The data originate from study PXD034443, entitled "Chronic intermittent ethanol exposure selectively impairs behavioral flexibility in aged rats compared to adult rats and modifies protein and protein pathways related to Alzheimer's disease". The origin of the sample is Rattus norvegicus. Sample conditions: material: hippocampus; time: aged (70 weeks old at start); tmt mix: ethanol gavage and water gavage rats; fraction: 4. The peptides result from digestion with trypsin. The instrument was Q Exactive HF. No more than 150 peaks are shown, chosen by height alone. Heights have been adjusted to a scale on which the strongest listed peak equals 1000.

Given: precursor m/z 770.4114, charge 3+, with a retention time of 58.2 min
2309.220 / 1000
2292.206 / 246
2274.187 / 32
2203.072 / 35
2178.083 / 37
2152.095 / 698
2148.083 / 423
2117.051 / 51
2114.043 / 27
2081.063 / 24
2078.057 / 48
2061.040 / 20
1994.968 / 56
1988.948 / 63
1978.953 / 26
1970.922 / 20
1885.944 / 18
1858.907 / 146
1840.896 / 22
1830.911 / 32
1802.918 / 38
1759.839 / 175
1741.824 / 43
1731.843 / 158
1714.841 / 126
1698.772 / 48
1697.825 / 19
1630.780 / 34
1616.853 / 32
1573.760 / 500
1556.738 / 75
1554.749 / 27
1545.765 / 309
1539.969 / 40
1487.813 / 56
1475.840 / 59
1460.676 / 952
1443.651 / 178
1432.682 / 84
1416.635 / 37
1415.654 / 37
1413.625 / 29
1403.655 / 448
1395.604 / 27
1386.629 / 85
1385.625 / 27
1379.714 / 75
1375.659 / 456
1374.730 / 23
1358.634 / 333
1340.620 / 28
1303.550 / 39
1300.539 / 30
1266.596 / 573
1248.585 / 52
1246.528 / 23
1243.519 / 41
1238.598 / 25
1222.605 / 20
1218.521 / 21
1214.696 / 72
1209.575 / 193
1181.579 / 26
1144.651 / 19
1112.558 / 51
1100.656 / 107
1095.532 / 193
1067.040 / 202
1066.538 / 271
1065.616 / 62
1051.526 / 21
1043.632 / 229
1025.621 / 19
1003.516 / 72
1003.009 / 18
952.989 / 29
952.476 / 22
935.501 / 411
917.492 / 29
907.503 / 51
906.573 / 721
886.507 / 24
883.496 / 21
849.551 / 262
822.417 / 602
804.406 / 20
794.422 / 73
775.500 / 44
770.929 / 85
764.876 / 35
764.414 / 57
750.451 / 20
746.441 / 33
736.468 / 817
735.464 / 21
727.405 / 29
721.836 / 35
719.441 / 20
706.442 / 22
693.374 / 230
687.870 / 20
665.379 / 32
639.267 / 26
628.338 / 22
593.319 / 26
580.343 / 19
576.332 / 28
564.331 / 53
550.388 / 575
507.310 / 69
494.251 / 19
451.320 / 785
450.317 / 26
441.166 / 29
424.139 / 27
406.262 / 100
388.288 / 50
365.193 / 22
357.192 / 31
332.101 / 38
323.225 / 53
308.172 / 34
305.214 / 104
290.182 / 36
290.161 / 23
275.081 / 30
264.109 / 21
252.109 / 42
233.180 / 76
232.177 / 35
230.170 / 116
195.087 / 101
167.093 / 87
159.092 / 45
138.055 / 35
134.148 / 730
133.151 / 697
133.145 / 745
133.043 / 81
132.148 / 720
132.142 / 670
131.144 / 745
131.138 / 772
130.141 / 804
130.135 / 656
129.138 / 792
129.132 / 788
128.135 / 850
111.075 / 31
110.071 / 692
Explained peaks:
* 451.320 = y1 +K(tmtpro)
* 550.388 = y2 +V
* 736.468 = y3 +W
* 849.551 = y4 +L
* 906.573 = y5 +G
* 1043.632 = y6 +H
* 1100.656 = y7 +G
* 1214.696 = y8 +N
* 1374.730 = y9 +C(cam)
* 687.870 = y9²⁺
* 1487.813 = y10 +L
* 1616.853 = y11 +E
* 1802.918 = y13 +GE
* 406.262 = b1 +(tmtpro)-T
* 507.310 = b2 +T
* 564.331 = b3 +G
* 693.374 = b4 +E
* 822.417 = b5 +E
* 935.501 = b6 +L
* 1095.532 = b7 +C(cam)
* 1209.575 = b8 +N
* 1266.596 = b9 +G
* 1403.655 = b10 +H
* 1460.676 = b11 +G
* 1573.760 = b12 +L
* 1759.839 = b13 +W
* 1858.907 = b14 +V
* 719.441 = y3-NH3
* 1885.944 = y14-H2O
* 804.406 = b5-H2O
* 917.492 = b6-H2O
* 1248.585 = b9-H2O
* 1386.629 = b10-NH3
* 1443.651 = b11-NH3
* 721.836 = b11-H2O²⁺
* 1556.738 = b12-NH3
* 1741.824 = b13-H2O
* 1840.896 = b14-H2O
* 665.379 = a4
* 794.422 = a5
* 907.503 = a6
* 1181.579 = a8
* 1238.598 = a9
* 1375.659 = a10
* 1432.682 = a11
* 1545.765 = a12
* 1731.843 = a13
* 1830.911 = a14
* 764.414 = parent-H2O³⁺
* 2309.220 = parent
* 167.093 = int(GH-CO)
* 195.087 = int(GH)
* 252.109 = int(GHG)
* 275.081 = int(C(cam)N)
* 308.172 = int(HGL)
* 332.101 = int(C(cam)NG)
* 357.192 = int(GLW)
* 365.193 = int(GHGL)
* 494.251 = int(HGLW)
* 110.071 = imm. H
* 133.043 = imm. C(cam)
* 159.092 = imm. W
* 305.214 = tag ion
* 128.135 = reporter
* 129.132 = reporter
* 129.138 = reporter
* 130.135 = reporter
* 130.141 = reporter
* 131.138 = reporter
* 131.144 = reporter
* 132.142 = reporter
* 132.148 = reporter
* 133.145 = reporter
* 133.151 = reporter
* 134.148 = reporter
* 111.075 = imm. H isotope
Putative IDs:
* (tmtpro)-TTGEELC(cam)NGHGLWVK(tmtpro): very high
Modifications: a TMTpro tag on the N-terminus, carbamidomethylation on C7 and a TMTpro tag on K15
Mass error: -0.3 ppm
Bonds covered: 14 of 14
Protein: E3 ubiquitin-protein ligase HECTD3 (Hectd3, F1LVZ9)